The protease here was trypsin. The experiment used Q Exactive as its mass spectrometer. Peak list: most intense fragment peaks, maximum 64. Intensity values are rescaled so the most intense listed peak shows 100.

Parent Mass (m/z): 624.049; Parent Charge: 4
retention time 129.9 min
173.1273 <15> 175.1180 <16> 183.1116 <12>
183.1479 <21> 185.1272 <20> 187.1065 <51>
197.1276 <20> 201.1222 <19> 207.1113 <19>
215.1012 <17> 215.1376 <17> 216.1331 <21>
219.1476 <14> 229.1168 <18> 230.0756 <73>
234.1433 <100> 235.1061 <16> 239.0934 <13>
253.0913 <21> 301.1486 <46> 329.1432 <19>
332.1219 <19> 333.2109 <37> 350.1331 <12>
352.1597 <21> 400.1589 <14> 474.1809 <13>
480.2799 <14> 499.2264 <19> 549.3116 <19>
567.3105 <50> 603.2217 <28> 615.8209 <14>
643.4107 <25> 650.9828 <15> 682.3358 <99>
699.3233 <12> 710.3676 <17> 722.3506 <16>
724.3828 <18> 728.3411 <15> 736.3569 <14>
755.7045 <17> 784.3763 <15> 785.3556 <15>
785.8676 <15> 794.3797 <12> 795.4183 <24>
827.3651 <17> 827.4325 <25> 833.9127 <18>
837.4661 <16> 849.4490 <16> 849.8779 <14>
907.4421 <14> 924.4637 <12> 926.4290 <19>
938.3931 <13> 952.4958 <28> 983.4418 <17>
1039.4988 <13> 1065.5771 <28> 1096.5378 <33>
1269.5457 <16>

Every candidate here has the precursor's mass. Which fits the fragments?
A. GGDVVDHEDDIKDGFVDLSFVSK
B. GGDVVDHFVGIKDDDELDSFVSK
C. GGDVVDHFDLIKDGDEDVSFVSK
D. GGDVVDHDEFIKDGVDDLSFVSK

B

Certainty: 0.99
Peak labels:
- y(2)+ +SK, 234.1433
- y(3)+ +V, 333.2109
- y(4)+ +F, 480.2799
- y(5)+ +S, 567.3105
- y(6)+ +D, 682.3358
- y(7)+ +L, 795.4183
- y(8)+ +E, 924.4637
- y(9)+ +D, 1039.4988
- y(11)+ +DD, 1269.5457
- y(12)++ +K, 699.3233
- y(14)++ +GI, 784.3763
- y(15)++ +V, 833.9127
- y(16)++ +F, 907.4421
- y(17)+++ +H, 650.9828
- y(19)+++ +VD, 722.3506
- b(3)+ +GGD, 230.0756
- b(4)+ +V, 329.1432
- b(8)+, 827.3651
- b(9)+ +V, 926.4290
- b(10)+ +G, 983.4418
- b(11)+ +I, 1096.5378
- b(15)++, 785.3556
- b(16)++ +E, 849.8779
- y(2)-H2O+, 216.1331
- a(4)+, 301.1486
- int(VS), 187.1065
- int(LD-CO), 201.1222
- int(SF-CO), 207.1113
- int(DV), 215.1012
- int(LD), 229.1168
- int(SF), 235.1061
- int(DH), 253.0913
- int(DSF-H2O), 332.1219
- int(DSF), 350.1331
- int(VDH), 352.1597
- int(DHF), 400.1589
- int(KDDD), 474.1809
- int(VDHF), 499.2264